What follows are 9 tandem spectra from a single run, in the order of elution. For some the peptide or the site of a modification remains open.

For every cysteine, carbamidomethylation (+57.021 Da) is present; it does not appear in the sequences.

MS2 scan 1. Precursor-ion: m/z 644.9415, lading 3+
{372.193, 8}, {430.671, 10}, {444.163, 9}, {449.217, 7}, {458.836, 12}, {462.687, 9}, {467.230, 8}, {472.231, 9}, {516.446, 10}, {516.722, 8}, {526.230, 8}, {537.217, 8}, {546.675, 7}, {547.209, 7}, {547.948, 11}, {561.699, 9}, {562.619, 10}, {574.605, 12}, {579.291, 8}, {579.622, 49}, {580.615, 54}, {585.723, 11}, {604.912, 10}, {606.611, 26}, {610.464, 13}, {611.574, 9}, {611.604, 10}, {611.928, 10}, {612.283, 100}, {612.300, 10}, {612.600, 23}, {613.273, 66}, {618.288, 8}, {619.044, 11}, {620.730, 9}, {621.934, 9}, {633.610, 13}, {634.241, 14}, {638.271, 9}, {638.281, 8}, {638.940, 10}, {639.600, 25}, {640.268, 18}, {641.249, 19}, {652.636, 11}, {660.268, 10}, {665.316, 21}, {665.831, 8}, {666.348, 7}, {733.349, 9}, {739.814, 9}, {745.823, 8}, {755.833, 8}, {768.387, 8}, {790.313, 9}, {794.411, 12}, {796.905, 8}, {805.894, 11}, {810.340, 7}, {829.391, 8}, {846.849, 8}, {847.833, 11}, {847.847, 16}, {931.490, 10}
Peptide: RSSLSS(ph)HS(ph)HQSQIYR - speculative; else RSSLS(ph)SHS(ph)HQSQIYR - speculative; else RS(ph)S(ph)LSSHSHQSQIYR - speculative; else RSS(ph)LSSHS(ph)HQSQIYR - speculative
Same sequence; the site is what is uncertain.
Annotated peaks under the best match:
666.348 → y5
794.411 → y6
931.490 → y7
634.241 → b10²⁺
561.699 → b9-NH3²⁺
612.283 → precursor-H3PO4³⁺
638.940 → precursor-H2O³⁺

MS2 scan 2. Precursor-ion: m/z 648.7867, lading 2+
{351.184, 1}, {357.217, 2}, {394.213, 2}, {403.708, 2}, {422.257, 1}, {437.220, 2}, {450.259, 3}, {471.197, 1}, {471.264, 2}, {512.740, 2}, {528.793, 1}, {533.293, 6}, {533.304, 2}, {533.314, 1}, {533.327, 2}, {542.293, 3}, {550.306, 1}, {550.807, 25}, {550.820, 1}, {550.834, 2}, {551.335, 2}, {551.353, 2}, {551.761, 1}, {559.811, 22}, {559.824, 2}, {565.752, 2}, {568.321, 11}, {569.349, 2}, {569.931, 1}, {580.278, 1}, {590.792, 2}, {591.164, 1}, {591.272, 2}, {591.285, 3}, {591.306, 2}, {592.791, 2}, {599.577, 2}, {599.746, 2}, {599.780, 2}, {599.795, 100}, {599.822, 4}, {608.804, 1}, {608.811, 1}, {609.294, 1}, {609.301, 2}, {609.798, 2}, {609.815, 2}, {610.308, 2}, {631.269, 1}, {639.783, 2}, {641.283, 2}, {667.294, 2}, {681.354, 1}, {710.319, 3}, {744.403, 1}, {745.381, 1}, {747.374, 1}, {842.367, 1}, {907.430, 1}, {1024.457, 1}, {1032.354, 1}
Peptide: RGHVT(ph)PNLS(ph)R - firm
Mods: phosphorylation on T5 and phosphorylation on S9
Theoretical neutral mass: 1295.5537 Da
Precursor mass error: +4.0 ppm
Share of listed intensity explained: 52%
Protein's organism: Homo sapiens
Annotated peaks:
351.184 → b3
450.259 → b4
631.269 → b5
842.367 → b7
471.264 → y4-H3PO4
568.321 → y5-H3PO4
533.293 → b5-H3PO4
710.319 → b6-H2O
744.403 → b7-H3PO4
1024.457 → b9-H3PO4
512.740 → b9-H3PO4²⁺
599.795 → precursor-H3PO4²⁺
639.783 → precursor-H2O²⁺

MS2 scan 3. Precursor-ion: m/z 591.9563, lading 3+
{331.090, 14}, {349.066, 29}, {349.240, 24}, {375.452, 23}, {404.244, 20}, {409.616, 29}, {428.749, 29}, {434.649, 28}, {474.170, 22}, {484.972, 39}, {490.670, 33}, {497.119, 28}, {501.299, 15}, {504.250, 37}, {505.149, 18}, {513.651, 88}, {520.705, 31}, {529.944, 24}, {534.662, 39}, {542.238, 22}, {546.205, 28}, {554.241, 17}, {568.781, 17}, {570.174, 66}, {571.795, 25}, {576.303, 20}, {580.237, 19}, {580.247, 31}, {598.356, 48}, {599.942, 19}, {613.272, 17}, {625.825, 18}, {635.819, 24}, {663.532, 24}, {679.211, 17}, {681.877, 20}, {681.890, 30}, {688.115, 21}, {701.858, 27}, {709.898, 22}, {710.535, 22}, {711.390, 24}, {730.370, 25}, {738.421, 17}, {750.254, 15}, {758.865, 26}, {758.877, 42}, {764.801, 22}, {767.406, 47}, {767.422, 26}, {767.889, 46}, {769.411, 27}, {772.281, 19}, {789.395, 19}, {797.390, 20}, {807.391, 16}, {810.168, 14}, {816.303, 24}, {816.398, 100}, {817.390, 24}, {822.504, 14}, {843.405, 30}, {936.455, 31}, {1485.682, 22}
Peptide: AADGGERPLAAS(ph)PPGTVK - good
Mods: phosphorylation on S12
Theoretical neutral mass: 1772.8458 Da
Precursor mass error: +0.7 ppm
Share of listed intensity explained: 25%
Protein's organism: Homo sapiens
Annotated peaks:
404.244 → y4
501.299 → y5
598.356 → y6
701.858 → y13²⁺
730.370 → y14²⁺
758.877 → y15²⁺
816.398 → y16²⁺
738.421 → y8-H3PO4
709.898 → y15-H3PO4²⁺
767.406 → y16-H3PO4²⁺
807.391 → y16-H2O²⁺
843.405 → y17-NH3²⁺
580.247 → b12-NH3²⁺

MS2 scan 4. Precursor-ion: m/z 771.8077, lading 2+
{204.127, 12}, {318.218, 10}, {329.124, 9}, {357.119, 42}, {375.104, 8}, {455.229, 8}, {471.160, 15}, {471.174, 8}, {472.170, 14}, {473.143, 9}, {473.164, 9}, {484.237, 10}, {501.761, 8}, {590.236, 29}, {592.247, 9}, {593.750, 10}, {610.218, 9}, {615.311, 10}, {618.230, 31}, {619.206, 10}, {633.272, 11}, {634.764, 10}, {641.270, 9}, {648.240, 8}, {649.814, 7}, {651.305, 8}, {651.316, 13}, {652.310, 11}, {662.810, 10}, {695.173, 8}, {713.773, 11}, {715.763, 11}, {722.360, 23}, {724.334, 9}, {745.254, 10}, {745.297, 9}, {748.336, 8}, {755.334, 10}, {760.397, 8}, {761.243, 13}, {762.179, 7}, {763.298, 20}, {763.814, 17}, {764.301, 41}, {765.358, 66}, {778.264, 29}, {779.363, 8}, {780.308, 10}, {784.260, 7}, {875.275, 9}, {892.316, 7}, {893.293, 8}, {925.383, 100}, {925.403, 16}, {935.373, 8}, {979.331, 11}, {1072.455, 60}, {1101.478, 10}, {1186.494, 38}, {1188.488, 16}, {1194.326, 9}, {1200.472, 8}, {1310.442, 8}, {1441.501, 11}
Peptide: LY(ph)NFCNSSCVAK - good
Mods: phosphorylation on Y2
Theoretical neutral mass: 1541.6044 Da
Precursor mass error: -2.3 ppm
Share of listed intensity explained: 51%
Protein's organism: Homo sapiens
Annotated peaks:
651.316 → y6
765.358 → y7
925.383 → y8
1072.455 → y9
1186.494 → y10
593.750 → y10²⁺
357.119 → b2
471.160 → b3
618.230 → b4
778.264 → b5
892.316 → b6
979.331 → b7
748.336 → y7-NH3
761.243 → b5-NH3
875.275 → b6-NH3
329.124 → a2
590.236 → a4
763.298 → precursor-NH3²⁺

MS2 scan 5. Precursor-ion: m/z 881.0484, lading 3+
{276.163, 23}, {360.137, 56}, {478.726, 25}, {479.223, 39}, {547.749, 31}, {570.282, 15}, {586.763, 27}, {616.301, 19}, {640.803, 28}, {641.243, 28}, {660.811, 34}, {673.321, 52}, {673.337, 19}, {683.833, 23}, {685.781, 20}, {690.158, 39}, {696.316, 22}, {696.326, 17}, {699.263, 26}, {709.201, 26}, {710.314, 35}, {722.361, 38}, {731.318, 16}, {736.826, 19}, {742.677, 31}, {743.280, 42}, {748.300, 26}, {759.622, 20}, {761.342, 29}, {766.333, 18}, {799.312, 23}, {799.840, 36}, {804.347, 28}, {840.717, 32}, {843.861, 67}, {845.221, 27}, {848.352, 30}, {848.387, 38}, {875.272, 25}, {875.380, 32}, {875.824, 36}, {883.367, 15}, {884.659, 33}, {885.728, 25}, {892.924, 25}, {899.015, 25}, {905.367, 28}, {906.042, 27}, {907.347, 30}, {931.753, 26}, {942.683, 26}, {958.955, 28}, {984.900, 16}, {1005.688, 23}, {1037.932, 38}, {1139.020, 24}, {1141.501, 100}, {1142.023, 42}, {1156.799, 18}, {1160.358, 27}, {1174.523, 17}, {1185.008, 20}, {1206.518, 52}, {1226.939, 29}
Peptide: TEEPLGS(ph)PHPSGTVESPGEGPQDTR - fair; else TEEPLGSPHPSGTVES(ph)PGEGPQDTR - speculative; else TEEPLGSPHPS(ph)GTVESPGEGPQDTR - speculative
Same sequence; the site is what is uncertain.
Protein's organism: Homo sapiens
Annotated peaks under the best match:
276.163 → y2
616.301 → y5
673.321 → y6
478.726 → y9²⁺
586.763 → y11²⁺
1141.501 → y22²⁺
804.347 → y23³⁺
360.137 → b3
570.282 → b5
685.781 → b13²⁺
799.840 → b15²⁺
984.900 → b19²⁺
958.955 → y19-H3PO4²⁺
696.316 → b7-H3PO4
1185.008 → b24-H3PO4²⁺
848.387 → precursor-H3PO4³⁺
875.380 → precursor-NH3³⁺

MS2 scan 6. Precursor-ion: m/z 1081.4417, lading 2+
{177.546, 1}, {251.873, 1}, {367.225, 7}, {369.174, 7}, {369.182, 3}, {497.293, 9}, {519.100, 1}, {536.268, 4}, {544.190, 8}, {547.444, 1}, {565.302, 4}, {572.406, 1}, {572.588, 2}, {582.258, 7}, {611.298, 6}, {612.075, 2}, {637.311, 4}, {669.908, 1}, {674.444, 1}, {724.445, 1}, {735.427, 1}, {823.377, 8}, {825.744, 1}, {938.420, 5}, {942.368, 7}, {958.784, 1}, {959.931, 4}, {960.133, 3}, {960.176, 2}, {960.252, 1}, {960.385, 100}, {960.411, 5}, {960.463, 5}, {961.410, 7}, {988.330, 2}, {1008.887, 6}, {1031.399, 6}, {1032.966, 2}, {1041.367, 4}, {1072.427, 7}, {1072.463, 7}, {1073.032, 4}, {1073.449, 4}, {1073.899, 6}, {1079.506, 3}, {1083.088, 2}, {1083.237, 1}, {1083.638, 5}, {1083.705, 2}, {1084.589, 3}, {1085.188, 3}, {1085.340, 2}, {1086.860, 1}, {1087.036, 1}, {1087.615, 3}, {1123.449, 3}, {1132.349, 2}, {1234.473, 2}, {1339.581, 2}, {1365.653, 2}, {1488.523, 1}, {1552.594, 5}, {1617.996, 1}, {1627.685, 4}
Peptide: IEPGVDPDDTY(ph)NETPYEK - good
Mods: phosphorylation on Y11
Theoretical neutral mass: 2160.8776 Da
Precursor mass error: -4.1 ppm
Share of listed intensity explained: 45%
Protein's organism: Homo sapiens
Annotated peaks:
536.268 → y4
637.311 → y5
1123.449 → y8
960.385 → y16²⁺
611.298 → b6
823.377 → b8
938.420 → b9
1072.427 → precursor-H2O²⁺
369.174 → int. PGVD

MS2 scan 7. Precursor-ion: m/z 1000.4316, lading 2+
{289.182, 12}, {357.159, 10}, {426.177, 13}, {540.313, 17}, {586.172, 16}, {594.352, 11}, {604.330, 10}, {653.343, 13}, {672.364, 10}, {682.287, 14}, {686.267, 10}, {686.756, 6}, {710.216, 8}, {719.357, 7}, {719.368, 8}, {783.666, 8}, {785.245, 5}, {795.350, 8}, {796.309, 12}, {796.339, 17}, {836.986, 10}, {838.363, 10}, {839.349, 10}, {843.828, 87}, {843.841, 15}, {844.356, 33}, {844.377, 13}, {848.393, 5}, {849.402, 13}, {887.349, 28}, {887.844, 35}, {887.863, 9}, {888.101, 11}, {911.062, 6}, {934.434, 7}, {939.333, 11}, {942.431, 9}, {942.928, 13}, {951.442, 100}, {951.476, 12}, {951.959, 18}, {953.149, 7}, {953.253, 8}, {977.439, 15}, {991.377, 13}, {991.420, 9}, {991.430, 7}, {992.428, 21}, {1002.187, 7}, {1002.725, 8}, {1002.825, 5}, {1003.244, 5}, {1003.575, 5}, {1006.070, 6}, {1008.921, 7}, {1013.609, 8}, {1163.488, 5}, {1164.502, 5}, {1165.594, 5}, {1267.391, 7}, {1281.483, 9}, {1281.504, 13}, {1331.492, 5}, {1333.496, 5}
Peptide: LLSPQMS(ph)GEEEDSDLAAK - firm
Mods: phosphorylation on S7
Theoretical neutral mass: 1998.8493 Da
Precursor mass error: -0.3 ppm
Share of listed intensity explained: 45%
Protein's organism: Homo sapiens
Annotated peaks:
289.182 → y3
604.330 → y6
719.357 → y7
848.393 → y8
977.439 → y9
1163.488 → y11
843.828 → y15²⁺
887.349 → y16²⁺
1281.504 → b11
682.287 → y13-H3PO4²⁺
838.363 → y16-H3PO4²⁺
653.343 → b6-NH3
951.442 → precursor-H3PO4²⁺
991.430 → precursor-H2O²⁺
357.159 → int. PQM
710.216 → int. PQMS(ph)GE
887.844 → y16²⁺ M+1

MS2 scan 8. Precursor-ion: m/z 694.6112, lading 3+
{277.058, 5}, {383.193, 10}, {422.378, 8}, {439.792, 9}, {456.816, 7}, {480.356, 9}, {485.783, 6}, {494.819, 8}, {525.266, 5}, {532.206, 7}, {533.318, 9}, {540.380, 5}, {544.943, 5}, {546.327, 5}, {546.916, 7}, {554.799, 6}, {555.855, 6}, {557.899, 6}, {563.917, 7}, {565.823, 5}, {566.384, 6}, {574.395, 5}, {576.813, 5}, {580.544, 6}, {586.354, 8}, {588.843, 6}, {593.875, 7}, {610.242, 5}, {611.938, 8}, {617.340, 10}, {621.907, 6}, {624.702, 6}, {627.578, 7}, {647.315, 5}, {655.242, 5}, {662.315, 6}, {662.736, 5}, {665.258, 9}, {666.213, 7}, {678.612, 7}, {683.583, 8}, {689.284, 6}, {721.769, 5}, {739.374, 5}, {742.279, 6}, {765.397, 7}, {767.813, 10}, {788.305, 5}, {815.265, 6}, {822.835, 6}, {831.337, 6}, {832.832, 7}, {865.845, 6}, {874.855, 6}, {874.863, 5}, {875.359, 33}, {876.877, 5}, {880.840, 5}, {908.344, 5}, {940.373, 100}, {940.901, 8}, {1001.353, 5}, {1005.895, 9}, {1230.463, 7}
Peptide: AMMSQSGHEY(ph)DPINYMK - good
Mods: phosphorylation on Y10
Theoretical neutral mass: 2080.8094 Da
Precursor mass error: +1.1 ppm
Share of listed intensity explained: 25%
Protein's organism: Homo sapiens
Annotated peaks:
765.397 → y6
831.337 → y13²⁺
874.855 → y14²⁺
940.373 → y15²⁺
1005.895 → y16²⁺
865.845 → y14-H2O²⁺

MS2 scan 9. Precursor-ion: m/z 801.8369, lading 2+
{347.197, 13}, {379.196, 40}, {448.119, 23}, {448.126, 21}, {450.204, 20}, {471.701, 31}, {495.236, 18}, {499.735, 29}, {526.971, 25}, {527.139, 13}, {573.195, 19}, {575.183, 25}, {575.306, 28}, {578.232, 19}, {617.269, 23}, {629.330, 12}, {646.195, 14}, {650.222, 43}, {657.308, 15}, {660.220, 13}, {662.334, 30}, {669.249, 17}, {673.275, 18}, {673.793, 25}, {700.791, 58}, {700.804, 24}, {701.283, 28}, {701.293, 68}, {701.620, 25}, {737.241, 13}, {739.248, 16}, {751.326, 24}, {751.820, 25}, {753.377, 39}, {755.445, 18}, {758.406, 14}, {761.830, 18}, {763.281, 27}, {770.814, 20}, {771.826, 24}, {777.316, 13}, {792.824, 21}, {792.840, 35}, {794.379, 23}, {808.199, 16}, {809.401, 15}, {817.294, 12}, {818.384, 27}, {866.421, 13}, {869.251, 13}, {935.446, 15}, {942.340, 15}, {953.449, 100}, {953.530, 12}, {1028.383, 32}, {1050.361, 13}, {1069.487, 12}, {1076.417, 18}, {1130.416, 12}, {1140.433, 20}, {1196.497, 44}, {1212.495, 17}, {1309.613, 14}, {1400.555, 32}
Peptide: TTGFY(ph)SGFSEVAEK - firm
Mods: phosphorylation on Y5
Theoretical neutral mass: 1601.6651 Da
Precursor mass error: -3.6 ppm
Share of listed intensity explained: 38%
Protein's organism: Homo sapiens
Annotated peaks:
347.197 → y3
575.306 → y5
662.334 → y6
809.401 → y7
866.421 → y8
953.449 → y9
1196.497 → y10
1400.555 → y12
700.791 → y12²⁺
751.326 → y13²⁺
650.222 → b5
737.241 → b6
1028.383 → b9
935.446 → y9-H2O
792.840 → precursor-H2O²⁺
448.126 → int. GFY(ph)
701.293 → y12²⁺ M+1

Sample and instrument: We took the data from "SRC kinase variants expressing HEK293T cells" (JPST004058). The specimen is from Homo sapiens. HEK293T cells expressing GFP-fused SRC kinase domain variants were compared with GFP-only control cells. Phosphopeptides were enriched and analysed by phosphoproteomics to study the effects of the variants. Lysate digested with EasyPep Mini kit; phosphopeptides enriched with High-Select TiO2 kit; LC-MS/MS. Sample details: strain: HEK293T; material: cell lysate; extract: TiO2 phosphopeptide enrichment. The digesting enzyme was trypsin.